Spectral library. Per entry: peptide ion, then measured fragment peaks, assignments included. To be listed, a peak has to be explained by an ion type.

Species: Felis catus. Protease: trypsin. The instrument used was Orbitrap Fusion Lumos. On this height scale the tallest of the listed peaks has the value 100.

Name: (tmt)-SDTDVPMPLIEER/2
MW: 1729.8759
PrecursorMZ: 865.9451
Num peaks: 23
112.087 8 Imm-R-NH3
158.092 12 y1-NH3
175.118 57 y1
183.149 10 PL-CO internal
211.143 9 PL internal
230.169 52 intact tag
304.160 31 y2
317.201 11 b1
432.227 43 b2
439.236 11 PMPL internal
648.301 100 b4
719.373 7 a5
739.394 10 y6-NH3
747.368 57 b5
756.422 12 y6
844.423 10 b6
856.938 19 p-H2O++
975.461 41 b7
984.513 54 y8
1083.580 73 y9
1185.597 13 b9
1299.654 23 y11
1414.681 10 y12
Posterior probability: 99%

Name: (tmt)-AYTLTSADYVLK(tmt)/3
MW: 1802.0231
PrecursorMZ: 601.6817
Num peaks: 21
136.075 57 Imm-Y
159.076 5 SA internal
230.170 47 intact tag
274.103 8 SAD internal
301.207 7 b1
375.150 6 TSAD internal
376.275 100 y1
464.269 11 b2
489.358 100 y2
565.317 28 b3
588.427 32 y3
610.862 5 y9-H2O++
678.399 35 b4
751.491 7 y4
761.436 10 b5-H2O
779.446 22 b5
848.467 14 b6-H2O
919.514 5 b7-H2O
937.520 5 b7
1052.540 70 b8
1215.604 5 b9
Posterior probability: 99%

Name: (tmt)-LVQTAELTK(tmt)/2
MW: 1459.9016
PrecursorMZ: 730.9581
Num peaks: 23
230.169 100 intact tag
315.258 41 a1
343.253 72 b1
376.274 48 y1
414.328 12 a2
442.321 50 b2
477.321 34 y2
570.379 32 b3
590.407 31 y3
671.428 19 b4
701.436 6 y4-H2O
719.447 27 y4
721.950 14 p-H2O++
722.445 19 p-NH3++
724.455 8 b5-H2O
742.466 18 b5
790.482 18 y5
871.504 38 b6
891.532 40 y6
984.590 17 b7
1019.588 38 y7
1085.636 12 b8
1118.658 41 y8
Posterior probability: 99%